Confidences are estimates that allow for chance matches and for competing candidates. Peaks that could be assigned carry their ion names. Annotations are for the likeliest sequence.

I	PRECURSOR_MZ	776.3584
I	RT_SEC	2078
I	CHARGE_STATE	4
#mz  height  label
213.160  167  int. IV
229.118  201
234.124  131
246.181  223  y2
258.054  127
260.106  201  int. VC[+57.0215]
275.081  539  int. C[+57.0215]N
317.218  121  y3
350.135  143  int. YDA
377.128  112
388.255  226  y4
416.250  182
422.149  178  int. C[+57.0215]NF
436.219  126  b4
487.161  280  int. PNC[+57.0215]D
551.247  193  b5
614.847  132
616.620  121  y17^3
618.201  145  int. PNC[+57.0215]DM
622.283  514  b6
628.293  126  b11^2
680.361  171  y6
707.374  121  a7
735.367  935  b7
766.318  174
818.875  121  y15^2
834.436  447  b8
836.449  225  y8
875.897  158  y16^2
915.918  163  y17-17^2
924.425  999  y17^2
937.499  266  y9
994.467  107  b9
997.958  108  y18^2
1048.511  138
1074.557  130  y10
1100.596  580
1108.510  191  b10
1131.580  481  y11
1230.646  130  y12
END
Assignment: SGKYDAIVC[+57.0215]NFPNC[+57.0215]DMVGHTGVYEAAVK
Reliability: 99%
PTMs: carbamidomethylation on C9 and carbamidomethylation on C14 | Chemical formula: C134H204N36O43S3 | Precursor mass error: -0.0 ppm | Share of listed intensity explained: 82% | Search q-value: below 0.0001 | Taxon: Aliivibrio salmonicida | Order not shown by the fragments: S1-Y4, C14-M16, G21-V22, Y23-E24, V27-K28

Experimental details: Sample species: Aliivibrio salmonicida LFI1238. Conditions of this sample: strain: LFI1238; medium: minimal medium with 1% beta-chitin as sole carbon source; time: mid-exponential phase. Enzyme: trypsin. Instrument and fragmentation method: Q Exactive, HCD.